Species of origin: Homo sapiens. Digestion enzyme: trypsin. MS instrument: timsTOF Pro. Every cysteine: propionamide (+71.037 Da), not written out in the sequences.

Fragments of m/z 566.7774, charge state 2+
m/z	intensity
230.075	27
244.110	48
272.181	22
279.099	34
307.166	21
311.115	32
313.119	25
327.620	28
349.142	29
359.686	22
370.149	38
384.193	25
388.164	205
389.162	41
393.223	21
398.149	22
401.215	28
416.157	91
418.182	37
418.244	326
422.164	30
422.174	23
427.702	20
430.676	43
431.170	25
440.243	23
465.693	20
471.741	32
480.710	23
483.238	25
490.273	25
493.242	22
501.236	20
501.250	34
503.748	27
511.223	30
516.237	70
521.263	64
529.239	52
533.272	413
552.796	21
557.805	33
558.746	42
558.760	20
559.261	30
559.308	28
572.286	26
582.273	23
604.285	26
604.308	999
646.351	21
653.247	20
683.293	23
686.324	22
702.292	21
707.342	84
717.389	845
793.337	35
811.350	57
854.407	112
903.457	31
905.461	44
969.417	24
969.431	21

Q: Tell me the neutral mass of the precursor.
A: 1131.540 Da, i.e. (m/z − 1.00728) × 2.

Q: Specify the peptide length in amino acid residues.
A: Length: 11 residues.

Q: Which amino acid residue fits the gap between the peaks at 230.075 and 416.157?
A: The gap equals 186.082 and corresponds to tryptophan (W), which has a residue mass of 186.079.

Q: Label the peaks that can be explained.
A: y4 (418.24) | y5 (533.27) | y6 (604.31) | y7 (717.39) | y8 (903.46) | b3 (230.08) | b4 (416.16) | b5 (529.24) | y4-17 (401.22) | y5-17 (516.24) | y9-18^2 (471.74) | b4-18 (398.15) | b5-18 (511.22) | b6-18 (582.27) | a4 (388.16) | a5 (501.25) | internal-GW (244.11)

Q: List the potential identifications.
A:
  DGGWLADGSVR (confidence 99%)

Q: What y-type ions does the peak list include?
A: y4, y5, y6, y7 and y8.

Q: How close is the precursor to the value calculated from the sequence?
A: The m/z should be 566.7727 in theory, so the error is +8.3 ppm.

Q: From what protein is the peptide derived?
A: Hyaluronan and proteoglycan link protein 2 (HAPLN2, Q9GZV7), residues 291 to 301.